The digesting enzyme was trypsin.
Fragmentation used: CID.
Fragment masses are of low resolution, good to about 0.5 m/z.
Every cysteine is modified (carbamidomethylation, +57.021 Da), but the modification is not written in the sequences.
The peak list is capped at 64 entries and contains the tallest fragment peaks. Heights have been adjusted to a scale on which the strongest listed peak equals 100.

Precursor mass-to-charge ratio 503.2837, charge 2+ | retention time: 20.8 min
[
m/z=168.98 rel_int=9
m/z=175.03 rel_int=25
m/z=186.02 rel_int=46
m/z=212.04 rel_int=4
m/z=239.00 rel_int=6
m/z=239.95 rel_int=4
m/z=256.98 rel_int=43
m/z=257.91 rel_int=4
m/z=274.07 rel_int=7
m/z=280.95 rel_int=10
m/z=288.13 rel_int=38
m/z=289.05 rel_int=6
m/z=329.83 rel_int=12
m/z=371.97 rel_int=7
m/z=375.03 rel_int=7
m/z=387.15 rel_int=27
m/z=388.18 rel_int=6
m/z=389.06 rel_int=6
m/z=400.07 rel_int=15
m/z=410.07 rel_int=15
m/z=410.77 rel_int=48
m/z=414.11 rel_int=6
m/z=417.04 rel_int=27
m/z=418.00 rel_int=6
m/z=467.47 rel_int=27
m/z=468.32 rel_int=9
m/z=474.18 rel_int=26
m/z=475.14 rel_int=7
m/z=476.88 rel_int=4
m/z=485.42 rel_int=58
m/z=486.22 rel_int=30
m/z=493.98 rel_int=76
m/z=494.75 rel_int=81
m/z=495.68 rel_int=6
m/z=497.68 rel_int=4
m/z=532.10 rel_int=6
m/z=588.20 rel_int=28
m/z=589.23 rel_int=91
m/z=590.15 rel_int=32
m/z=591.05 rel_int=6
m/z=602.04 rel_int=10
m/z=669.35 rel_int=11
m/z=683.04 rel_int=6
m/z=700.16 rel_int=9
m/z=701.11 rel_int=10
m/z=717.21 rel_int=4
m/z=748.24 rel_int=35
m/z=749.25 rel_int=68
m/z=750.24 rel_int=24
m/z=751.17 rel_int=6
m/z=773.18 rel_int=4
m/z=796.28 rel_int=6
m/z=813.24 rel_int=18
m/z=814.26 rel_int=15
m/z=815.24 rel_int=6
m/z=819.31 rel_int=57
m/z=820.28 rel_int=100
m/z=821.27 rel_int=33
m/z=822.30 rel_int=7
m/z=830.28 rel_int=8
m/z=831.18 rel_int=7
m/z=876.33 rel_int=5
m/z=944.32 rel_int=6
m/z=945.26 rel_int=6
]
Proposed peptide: WTIMVSLR (confidence 85%)
Mods: none
Formula: C46H76N12O11S
Intensity explained: 21%
Backbone bonds with an ion: 5 of 7
Precursor neutral mass: 1004.553 Da
Residues the ladder does not order: T2-M4
Fragment ions: {"y1": 175.03, "y2": 288.13, "y3": 375.03, "y7++": 410.07, "y4": 474.18, "y4 isotope": 475.14, "precursor-H2O++": 493.98, "b4": 532.10, "y5-NH3": 588.20, "y7": 819.31}